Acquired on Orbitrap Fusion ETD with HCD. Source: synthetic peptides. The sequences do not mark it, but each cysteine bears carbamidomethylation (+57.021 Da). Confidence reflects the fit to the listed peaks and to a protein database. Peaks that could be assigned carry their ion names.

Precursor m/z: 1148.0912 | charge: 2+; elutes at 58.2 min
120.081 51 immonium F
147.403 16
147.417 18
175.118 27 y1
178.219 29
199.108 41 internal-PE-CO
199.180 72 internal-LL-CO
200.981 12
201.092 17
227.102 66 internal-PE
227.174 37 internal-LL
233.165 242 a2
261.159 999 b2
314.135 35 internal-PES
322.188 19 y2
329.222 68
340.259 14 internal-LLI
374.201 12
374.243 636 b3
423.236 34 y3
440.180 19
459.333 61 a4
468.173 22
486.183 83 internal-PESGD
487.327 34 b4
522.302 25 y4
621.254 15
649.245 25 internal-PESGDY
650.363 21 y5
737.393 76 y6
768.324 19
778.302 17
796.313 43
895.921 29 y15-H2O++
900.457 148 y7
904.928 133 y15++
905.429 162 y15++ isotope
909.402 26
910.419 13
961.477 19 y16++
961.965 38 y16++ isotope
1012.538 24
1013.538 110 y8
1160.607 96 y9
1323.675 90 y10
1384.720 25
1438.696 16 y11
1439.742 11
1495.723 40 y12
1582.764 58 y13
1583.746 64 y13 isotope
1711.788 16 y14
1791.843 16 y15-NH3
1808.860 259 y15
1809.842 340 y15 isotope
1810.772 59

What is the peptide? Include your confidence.
  FLLIPESGDYFIYSQVTFR: 99%

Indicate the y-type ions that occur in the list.
y1, y2, y3, y4, y5, y6, y7, y8, y9, y10, y11, y12, y13, y14, y15 and y16.

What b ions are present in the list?
b2, b3 and b4.

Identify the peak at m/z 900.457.
m/z 900.457 = y7; the last 7 residues (YSQVTFR), charge 1+.